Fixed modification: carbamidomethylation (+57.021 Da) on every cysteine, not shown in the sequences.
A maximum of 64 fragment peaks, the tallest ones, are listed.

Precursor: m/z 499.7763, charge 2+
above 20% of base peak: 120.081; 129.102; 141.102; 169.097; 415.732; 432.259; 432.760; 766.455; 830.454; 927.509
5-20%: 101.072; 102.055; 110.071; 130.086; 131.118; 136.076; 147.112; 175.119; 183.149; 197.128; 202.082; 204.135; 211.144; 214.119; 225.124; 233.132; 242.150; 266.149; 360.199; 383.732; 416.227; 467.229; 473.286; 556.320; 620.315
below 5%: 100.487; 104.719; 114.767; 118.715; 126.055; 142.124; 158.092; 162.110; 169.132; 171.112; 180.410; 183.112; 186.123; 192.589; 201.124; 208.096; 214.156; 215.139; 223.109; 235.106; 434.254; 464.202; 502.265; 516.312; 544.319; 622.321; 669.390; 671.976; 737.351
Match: APPLM(ox)IAGGR (prob. 0.99)
Modifications: oxidation on M5 | Mass error: +0.2 ppm | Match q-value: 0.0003 | Organism: Danio rerio | Order not shown by the fragments: A7-G9
Annotated peaks: 175.119 is y1 +R | 360.199 is y4 +AGG | 473.286 is y5 +I | 620.315 is y6 +M(ox) | 830.454 is y8 +PL | 415.732 is y8^2+ | 927.509 is y9 +P | 169.097 is b2 +AP | 266.149 is b3 +P | 158.092 is y1-NH3 | 556.320 is y6-CH4SO | 766.455 is y8-CH4SO | 383.732 is y8-CH4SO^2+ | 141.102 is a2 | 183.149 is PL-CO internal | 211.144 is PL internal | 242.150 is IAG internal

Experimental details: The analysed material came from Danio rerio. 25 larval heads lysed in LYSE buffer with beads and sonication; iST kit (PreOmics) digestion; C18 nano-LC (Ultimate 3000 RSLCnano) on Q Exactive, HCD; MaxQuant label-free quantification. Sample conditions: material: larval heads. Protease: trypsin. The mass spectrometer was Q Exactive. The software merged each recognised isotope cluster into one peak at charge 1.